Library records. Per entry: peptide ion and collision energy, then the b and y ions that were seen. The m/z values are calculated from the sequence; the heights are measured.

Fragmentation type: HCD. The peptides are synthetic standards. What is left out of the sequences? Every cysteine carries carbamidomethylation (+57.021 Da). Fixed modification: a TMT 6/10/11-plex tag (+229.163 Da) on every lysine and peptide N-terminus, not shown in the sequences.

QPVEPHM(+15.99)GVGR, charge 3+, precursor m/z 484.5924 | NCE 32
<pre>
175.119 60 (y1)
232.140 30 (y2)
331.209 20 (y3)
336.666 240 (y6^2)
358.229 480 (b1)
385.192 839 (y7^2)
388.230 270 (y4)
455.282 20 (b2)
459.256 230 (b6^2)
532.773 30 (b7^2)
535.266 250 (y5)
547.774 60 (y10^2)
554.350 230 (b3)
561.284 20 (b8^2)
672.325 80 (y6)
683.393 999 (b4)
769.377 140 (y7)
780.445 70 (b5)
898.420 30 (y8)
</pre>

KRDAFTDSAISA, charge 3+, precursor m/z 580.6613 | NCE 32
<pre>
177.087 380 (y2)
290.171 10 (y3)
429.782 60 (b3^2)
589.358 10 (b6^2)
646.872 230 (b7^2)
690.388 360 (b8^2)
725.906 999 (b9^2)
782.448 190 (b10^2)
</pre>

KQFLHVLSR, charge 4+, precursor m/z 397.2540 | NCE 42
<pre>
175.119 559 (y1)
262.151 190 (y2)
294.218 410 (b1^2)
306.185 30 (y5^2)
358.247 999 (b2^2)
375.235 539 (y3)
431.781 759 (b3^2)
474.303 549 (y4)
488.323 180 (b4^2)
556.853 30 (b5^2)
587.428 80 (b1)
611.362 120 (y5)
706.445 30 (b8^2)
715.487 50 (b2)
724.446 20 (y6)
862.555 30 (b3)
</pre>

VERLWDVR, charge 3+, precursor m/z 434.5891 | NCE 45
<pre>
175.119 689 (y1)
274.187 999 (y2)
307.695 150 (b3^2)
329.239 210 (b1)
364.237 20 (b4^2)
389.214 60 (y3)
458.281 190 (b2)
514.790 50 (b6^2)
575.294 40 (y4)
688.378 30 (y5)
</pre>

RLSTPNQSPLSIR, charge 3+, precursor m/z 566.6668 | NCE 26
<pre>
175.119 571 (y1)
293.190 285 (y5^2)
344.221 285 (b4^2)
449.769 285 (b6^2)
506.283 285 (y9^2)
513.798 571 (b7^2)
557.314 999 (b8^2)
585.372 856 (y5)
662.383 285 (b10^2)
672.404 428 (y6)
705.899 571 (b11^2)
762.441 285 (b12^2)
800.462 143 (y7)
1011.558 143 (y9)
</pre>

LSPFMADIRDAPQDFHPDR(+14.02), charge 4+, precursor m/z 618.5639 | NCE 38
<pre>
189.135 340 (y1)
269.640 170 (y4^2)
304.162 30 (y2)
343.174 140 (y5^2)
343.254 140 (b1)
401.214 999 (y3)
430.286 280 (b2)
494.248 210 (y12^3)
513.244 20 (y8^2)
538.273 160 (y4)
674.407 190 (b4)
681.323 20 (y17^3)
685.342 100 (y5)
688.366 160 (b10^2)
723.884 190 (b11^2)
740.868 70 (y12^2)
798.382 30 (y13^2)
800.369 70 (y6)
805.448 30 (b5)
833.900 30 (y14^2)
836.440 40 (b13^2)
893.953 420 (b14^2)
899.420 40 (y15^2)
967.488 100 (b15^2)
972.955 60 (y16^2)
991.512 270 (b7)
</pre>

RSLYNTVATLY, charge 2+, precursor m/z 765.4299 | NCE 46
<pre>
182.081 190 (y1)
295.165 110 (y2)
386.271 200 (b1)
432.250 999 (b5^2)
473.303 90 (b2)
482.774 949 (b6^2)
532.309 280 (b7^2)
567.827 100 (b8^2)
586.387 150 (b3)
749.451 220 (b4)
863.494 569 (b5)
964.541 410 (b6)
1063.610 120 (b7)
1134.647 50 (b8)
</pre>

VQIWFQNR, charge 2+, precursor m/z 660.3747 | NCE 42
<pre>
175.119 500 (y1)
289.162 100 (y2)
329.239 579 (b1)
417.220 100 (y3)
457.297 999 (b2)
564.289 140 (y4)
570.381 839 (b3)
750.368 190 (y5)
756.461 350 (b4)
863.452 140 (y6)
903.529 110 (b5)
991.511 240 (y7)
1031.588 20 (b6)
</pre>

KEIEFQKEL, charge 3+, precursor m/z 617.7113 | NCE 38
<pre>
132.102 10 (y1)
294.218 120 (b1^2)
358.739 999 (b2^2)
415.281 390 (b3^2)
447.268 10 (y5^2)
479.802 839 (b4^2)
553.337 260 (b5^2)
568.332 10 (y7^2)
587.428 60 (b1)
716.471 90 (b2)
746.461 170 (y4)
795.995 10 (b7^2)
829.555 50 (b3)
893.529 230 (y5)
958.597 100 (b4)
1022.572 160 (y6)
1105.666 40 (b5)
1135.656 80 (y7)
1233.724 60 (b6)
1264.699 50 (y8)
</pre>

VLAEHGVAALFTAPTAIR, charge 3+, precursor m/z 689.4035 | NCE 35
<pre>
175.119 90 (y1)
288.203 40 (y2)
329.239 30 (b1)
359.240 10 (y3)
390.234 430 (b5^2)
418.745 999 (b6^2)
442.323 30 (b2)
468.279 350 (b7^2)
503.798 629 (b8^2)
513.360 80 (b3)
530.811 10 (y10^2)
539.316 360 (b9^2)
557.341 150 (y5)
595.858 70 (b10^2)
628.378 110 (y6)
642.402 350 (b4)
729.425 250 (y7)
779.461 40 (b5)
836.483 30 (b6)
876.494 390 (y8)
935.551 30 (b7)
989.578 220 (y9)
1006.588 20 (b8)
1060.615 200 (y10)
1077.625 20 (b9)
1131.652 250 (y11)
1230.720 50 (y12)
1287.742 80 (y13)
</pre>